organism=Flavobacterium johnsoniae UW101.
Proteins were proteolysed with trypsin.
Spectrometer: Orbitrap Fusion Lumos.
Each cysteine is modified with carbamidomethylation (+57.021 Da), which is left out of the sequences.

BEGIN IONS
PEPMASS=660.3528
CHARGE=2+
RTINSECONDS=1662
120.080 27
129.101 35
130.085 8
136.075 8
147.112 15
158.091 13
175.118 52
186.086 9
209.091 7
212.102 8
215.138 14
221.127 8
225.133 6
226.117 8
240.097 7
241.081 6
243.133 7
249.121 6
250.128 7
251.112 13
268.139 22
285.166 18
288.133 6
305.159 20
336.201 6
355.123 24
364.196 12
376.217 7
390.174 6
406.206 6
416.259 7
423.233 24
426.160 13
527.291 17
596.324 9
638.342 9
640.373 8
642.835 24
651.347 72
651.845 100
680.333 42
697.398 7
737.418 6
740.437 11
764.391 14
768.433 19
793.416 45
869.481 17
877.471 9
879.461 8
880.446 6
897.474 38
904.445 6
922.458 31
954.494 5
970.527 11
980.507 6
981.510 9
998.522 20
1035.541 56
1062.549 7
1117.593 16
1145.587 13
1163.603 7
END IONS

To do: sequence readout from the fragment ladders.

For precursor m/z 660.3528 and charge 2+: neutral mass 1318.691 Da.

Reading the y ions from the C-terminus, with water plus a proton (19.018) as the start:
y1 175.118: +156.100 = R
y3 423.233: +248.115 = perhaps F + T (order unknown)
y? 680.333: +257.100 = perhaps A + W, or C(+57.02) + P, or E + Q (order unknown)
y? 793.416: +113.083 = L/I
y? 922.458: +129.042 = E
y? 1035.541: +113.083 = L/I
Beyond the last y ion, up to the whole peptide (MH+): 284.16 = perhaps Q + R (order unknown)

Reading the b ions from the N-terminus, with a proton (1.007) as the start:
b2 285.166: +284.159 = perhaps Q + R (order unknown)
b4 527.291: +242.125 = perhaps E + L/I, or K + N (order unknown)
b5 640.373: +113.082 = L/I
b6 697.398: +57.025 = G
b7 768.433: +71.035 = A
b8 897.474: +129.041 = E
b9 998.522: +101.048 = T
b10 1145.587: +147.065 = F
Subtract the last b ion from the whole peptide (MH+, less water): 156.10 = R

These steps get as far as (284.159 Da)LELGAETFR, leaving the gaps open. Each L may be isoleucine.

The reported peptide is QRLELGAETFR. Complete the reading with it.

QR accounts for the 284.159 gap (calc. 284.160).
Total: 1318.699 Da calculated, 1318.691 Da from the precursor.

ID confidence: high
Ion assignments: 120.080 F immonium, 158.091 y1-NH3, 175.118 y1, 215.138 int(LE-CO), 221.127 int(TF-CO), 243.133 int(LE), 249.121 int(TF), 268.139 b2-NH3, 285.166 b2, 305.159 y2-NH3, 406.206 y3-NH3, 423.233 y3, 527.291 b4, 596.324 y10^2, 640.373 b5, 651.347 precursor-H2O^2, 651.845 precursor-NH3^2, 680.333 y6, 697.398 b6, 740.437 a7, 768.433 b7, 793.416 y7, 869.481 a8, 879.461 b8-H2O, 880.446 b8-NH3, 897.474 b8, 904.445 y8-H2O, 922.458 y8, 970.527 a9, 980.507 b9-H2O, 998.522 b9, 1035.541 y9, 1117.593 a10, 1145.587 b10